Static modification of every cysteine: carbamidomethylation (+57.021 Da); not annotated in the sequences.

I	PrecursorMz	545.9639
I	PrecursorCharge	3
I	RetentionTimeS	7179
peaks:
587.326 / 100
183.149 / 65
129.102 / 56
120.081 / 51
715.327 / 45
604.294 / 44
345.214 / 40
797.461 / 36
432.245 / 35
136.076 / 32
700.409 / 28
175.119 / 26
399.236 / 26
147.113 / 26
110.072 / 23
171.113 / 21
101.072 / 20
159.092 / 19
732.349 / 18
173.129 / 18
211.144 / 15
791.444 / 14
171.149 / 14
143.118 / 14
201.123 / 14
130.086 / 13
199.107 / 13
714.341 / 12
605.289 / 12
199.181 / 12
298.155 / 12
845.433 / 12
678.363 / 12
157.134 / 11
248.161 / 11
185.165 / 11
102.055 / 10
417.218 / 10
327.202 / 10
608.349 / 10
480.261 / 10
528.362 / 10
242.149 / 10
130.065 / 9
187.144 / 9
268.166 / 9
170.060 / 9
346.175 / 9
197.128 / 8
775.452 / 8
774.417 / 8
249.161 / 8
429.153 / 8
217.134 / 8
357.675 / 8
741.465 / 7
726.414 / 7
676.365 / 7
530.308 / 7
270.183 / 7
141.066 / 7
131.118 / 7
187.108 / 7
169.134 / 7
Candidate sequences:
- WKLYSILQGDSPTK (99%)
Modifications: none; Calculated mass: 1634.8668 Da; Mass error: +1.9 ppm; Source protein: U2 snRNP-associated SURP motif-containing protein (U2SURP, O15042); Order not shown by the fragments: W1-S5, G9-D10
Fragment ions: 129.102: y1-H2O, 715.327: y7-NH3, 604.294: y6, 345.214: y3, 432.245: y4, 136.076: imm(Y), 147.113: y1, 101.072: imm(Q), 159.092: imm(W), 732.349: y7, 791.444: b6, 130.086: y1-NH3, 714.341: y7-H2O, 298.155: b2-NH3, 845.433: y8, 678.363: b5, 248.161: y2, 327.202: y3-H2O, 774.417: b6-NH3, 357.675: y7-H2O 2+

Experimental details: The sample comes from Homo sapiens. Conditions of this sample: material: peripheral blood mononuclear cells; treatment: inflammatory stimulation; extract: nuclear proteins; method: Q Exactive LC-MS/MS. Digestion: trypsin. The experiment used HCD for fragmentation.